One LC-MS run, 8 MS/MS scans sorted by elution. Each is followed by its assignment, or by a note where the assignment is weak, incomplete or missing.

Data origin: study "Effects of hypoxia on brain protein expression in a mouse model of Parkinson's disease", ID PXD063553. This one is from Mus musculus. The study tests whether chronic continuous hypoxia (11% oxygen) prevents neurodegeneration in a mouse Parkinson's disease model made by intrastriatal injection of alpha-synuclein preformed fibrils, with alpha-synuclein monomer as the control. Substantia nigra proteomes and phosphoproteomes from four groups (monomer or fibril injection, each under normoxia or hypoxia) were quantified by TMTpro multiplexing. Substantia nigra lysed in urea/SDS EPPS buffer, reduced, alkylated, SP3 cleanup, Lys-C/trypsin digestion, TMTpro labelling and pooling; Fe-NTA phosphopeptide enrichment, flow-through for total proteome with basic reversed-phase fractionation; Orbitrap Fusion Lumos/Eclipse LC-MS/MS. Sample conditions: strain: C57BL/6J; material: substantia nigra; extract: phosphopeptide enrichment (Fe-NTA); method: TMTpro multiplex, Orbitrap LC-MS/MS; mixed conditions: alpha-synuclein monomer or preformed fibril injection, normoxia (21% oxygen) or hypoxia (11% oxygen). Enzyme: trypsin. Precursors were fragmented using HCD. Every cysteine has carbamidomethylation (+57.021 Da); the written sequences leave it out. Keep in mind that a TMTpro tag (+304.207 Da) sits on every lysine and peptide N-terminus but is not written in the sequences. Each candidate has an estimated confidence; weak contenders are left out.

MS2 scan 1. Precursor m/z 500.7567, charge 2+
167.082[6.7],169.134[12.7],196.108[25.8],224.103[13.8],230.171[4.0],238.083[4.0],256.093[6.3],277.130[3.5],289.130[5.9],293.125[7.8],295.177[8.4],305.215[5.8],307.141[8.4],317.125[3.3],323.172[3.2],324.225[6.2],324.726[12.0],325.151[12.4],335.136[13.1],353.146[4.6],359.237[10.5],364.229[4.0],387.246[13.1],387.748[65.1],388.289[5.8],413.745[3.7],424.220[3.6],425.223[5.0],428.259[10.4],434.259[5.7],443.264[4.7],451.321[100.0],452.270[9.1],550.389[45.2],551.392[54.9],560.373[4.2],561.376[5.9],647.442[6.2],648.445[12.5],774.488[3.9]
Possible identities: no reliable match

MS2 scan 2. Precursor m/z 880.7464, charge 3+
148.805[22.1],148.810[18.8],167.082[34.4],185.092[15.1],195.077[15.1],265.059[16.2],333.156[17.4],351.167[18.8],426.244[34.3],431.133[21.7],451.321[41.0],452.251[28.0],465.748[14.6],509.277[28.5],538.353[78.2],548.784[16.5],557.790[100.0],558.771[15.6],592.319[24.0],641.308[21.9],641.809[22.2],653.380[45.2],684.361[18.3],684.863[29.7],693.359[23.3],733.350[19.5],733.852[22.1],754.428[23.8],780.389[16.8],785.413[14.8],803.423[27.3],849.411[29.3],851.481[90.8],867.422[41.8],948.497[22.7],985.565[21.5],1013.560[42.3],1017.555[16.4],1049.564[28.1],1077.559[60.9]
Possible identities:
#1 M(+15.99)GPSSSPIPSPS(+79.97)PS(+79.97)PTDSK (prob. 85%)
#2 M(+15.99)GPSSSPIPS(+79.97)PSPS(+79.97)PTDSK (prob. 15%)
Assignments, assuming the first:
y1: 451.32
y2: 538.35
y3: 653.38
y4: 754.43
y5: 851.48
y5 2+: 426.24
b1: 452.25
b2: 509.28
b4: 693.36
b5: 780.39
b6: 867.42
b8: 1077.56
y7-H3PO4: 1017.56
y9-H3PO4 2+: 641.31
y11-H3PO4 2+: 733.35
b6-CH4SO: 803.42
b6-H2O: 849.41
b8-CH4SO: 1013.56
a8: 1049.56
PS-H2O internal: 167.08
PS internal: 185.09
PS(+79.97) internal: 265.06
y9-H3PO4 2+ iso1: 641.81
y11-H3PO4 2+ iso1: 733.85

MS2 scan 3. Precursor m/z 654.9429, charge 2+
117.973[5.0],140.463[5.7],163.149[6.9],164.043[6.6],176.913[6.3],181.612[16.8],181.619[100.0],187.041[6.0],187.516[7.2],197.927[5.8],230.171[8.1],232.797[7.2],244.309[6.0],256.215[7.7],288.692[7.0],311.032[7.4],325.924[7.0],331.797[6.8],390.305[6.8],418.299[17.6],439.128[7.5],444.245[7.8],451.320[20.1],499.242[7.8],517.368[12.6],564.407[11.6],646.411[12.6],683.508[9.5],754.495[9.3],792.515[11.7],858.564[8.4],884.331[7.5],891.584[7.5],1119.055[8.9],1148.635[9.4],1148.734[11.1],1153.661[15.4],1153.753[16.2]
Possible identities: no peptide assigned

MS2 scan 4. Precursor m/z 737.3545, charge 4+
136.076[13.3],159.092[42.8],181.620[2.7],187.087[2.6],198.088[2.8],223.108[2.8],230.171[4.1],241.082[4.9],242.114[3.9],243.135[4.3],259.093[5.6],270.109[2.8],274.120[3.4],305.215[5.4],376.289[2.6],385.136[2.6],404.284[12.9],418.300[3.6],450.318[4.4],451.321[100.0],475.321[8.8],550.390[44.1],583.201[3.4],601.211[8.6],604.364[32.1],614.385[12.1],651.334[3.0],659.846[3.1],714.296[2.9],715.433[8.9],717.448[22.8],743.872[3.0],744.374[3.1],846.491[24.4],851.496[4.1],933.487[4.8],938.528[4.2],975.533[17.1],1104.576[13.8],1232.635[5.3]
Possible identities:
#1 VAELEEEQS(+79.97)QGSSSYSDWVK (prob. 80%)
#2 VAELEEEQSQGSS(+79.97)SYSDWVK (prob. 5%)
#3 VAELEEEQSQGS(+79.97)SSYSDWVK (prob. 5%)
#4 VAELEEEQSQGSSS(+79.97)YSDWVK (prob. 5%)
Assignments, assuming the first:
y1: 451.32
y2: 550.39
y4: 851.50
y5: 938.53
b1: 404.28
b2: 475.32
b3: 604.36
b4: 717.45
b5: 846.49
b6: 975.53
b7: 1104.58
b8: 1232.64
a1: 376.29
EE-H2O internal: 241.08
EL internal: 243.14
EE internal: 259.09
Imm-Y: 136.08
Imm-W: 159.09
tag ion: 305.22

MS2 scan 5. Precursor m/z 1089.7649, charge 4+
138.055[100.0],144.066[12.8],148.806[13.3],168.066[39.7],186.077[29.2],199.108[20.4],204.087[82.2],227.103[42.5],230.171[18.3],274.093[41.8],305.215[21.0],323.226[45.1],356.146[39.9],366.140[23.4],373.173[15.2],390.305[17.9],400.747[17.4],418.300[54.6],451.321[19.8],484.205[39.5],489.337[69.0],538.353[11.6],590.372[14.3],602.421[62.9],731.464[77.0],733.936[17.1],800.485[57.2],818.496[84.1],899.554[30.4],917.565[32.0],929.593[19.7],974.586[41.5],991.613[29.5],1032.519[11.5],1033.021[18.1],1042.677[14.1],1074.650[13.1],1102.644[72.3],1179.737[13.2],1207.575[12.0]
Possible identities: unidentified

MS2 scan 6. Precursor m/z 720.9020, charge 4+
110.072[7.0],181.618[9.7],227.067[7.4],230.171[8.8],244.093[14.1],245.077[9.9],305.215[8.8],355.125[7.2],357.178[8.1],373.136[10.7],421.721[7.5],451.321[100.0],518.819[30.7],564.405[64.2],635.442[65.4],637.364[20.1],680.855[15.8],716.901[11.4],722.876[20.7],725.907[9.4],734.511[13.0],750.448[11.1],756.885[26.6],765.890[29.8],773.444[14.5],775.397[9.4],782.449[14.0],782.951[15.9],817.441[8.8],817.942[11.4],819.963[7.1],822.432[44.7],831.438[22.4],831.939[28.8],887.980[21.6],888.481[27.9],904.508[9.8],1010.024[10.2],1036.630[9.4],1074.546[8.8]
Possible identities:
#1 KETS(+79.97)PETSLIQDEVALK (prob. 90%)
#2 KET(+79.97)SPETSLIQDEVALK (prob. 10%)
Assignments, assuming the first:
y1: 451.32
y2: 564.41
y3: 635.44
y4: 734.51
b6 2+: 680.86
b9 2+: 831.44
b10 2+: 887.98
b4-H3PO4: 1036.63
b4-H3PO4 2+: 518.82
b8-H3PO4 2+: 725.91
b8-H2O 2+: 765.89
b9-H3PO4 2+: 782.45
b9-H2O 2+: 822.43
DE-H2O internal: 227.07
QD internal: 244.09
DE internal: 245.08
QDE-H2O internal: 355.13
IQD internal: 357.18
QDE internal: 373.14
tag ion: 305.22
b9-H3PO4 2+ iso1: 782.95
b9 2+ iso1: 831.94
b10 2+ iso1: 888.48

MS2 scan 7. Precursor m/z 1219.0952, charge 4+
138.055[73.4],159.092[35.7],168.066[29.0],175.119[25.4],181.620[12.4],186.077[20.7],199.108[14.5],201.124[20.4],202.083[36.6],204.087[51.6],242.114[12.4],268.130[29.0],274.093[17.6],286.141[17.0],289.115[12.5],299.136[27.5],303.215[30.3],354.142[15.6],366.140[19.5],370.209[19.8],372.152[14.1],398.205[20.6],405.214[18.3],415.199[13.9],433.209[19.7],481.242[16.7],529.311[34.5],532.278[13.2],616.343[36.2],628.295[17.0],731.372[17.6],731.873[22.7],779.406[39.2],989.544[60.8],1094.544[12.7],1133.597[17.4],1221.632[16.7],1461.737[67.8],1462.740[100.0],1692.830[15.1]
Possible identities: unidentified

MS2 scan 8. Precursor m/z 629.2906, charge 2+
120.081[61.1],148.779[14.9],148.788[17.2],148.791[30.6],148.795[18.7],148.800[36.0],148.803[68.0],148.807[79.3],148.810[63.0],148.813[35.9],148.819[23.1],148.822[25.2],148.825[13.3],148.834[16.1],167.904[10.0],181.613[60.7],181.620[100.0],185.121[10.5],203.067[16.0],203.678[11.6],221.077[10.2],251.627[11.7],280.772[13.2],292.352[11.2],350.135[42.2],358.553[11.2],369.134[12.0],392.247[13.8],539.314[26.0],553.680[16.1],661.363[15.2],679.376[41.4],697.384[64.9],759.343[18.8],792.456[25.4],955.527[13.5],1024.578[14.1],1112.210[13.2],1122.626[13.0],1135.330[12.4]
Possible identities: unassigned